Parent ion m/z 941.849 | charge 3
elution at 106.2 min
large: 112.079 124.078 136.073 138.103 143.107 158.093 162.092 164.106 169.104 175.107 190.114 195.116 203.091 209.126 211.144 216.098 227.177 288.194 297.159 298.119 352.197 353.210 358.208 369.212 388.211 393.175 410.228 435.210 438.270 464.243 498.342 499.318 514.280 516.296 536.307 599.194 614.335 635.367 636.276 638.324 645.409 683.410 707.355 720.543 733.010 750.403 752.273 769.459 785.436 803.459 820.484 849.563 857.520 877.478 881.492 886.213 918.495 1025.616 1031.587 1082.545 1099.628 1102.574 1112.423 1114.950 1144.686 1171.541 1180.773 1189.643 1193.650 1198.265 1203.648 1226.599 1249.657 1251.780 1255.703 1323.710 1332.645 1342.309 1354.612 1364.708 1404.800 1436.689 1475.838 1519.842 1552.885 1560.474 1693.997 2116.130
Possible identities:
1. LLEIPQALGGAEGVAMELLDSAFPLLR (90%)
Modified residues: none | Calculated mass: 2822.5252 Da | Explained intensity: 16% | Backbone bonds with an ion: 7 of 26 | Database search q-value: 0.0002 | Source protein: Malate dehydrogenase (mdh, Q8NN33) | Protein positions: 45-71 | Measured neutral mass: 2822.525 Da | Residues the ladder does not order: E3-G13, V14-E17, D20-A22, P24-R27
Identified fragments: 158.093 -> y1-NH3, 227.177 -> b2, 498.342 -> y4, 516.296 -> y9++, 645.409 -> y5, 918.495 -> y8, 1031.587 -> y9, 1144.686 -> y10, 1249.657 -> b13, 1255.703 -> y11-H2O

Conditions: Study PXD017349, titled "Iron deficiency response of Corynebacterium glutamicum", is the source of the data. Biological source: Corynebacterium glutamicum ATCC 13032. Peptides were produced with trypsin as the protease. Spectra from TripleTOF 6600.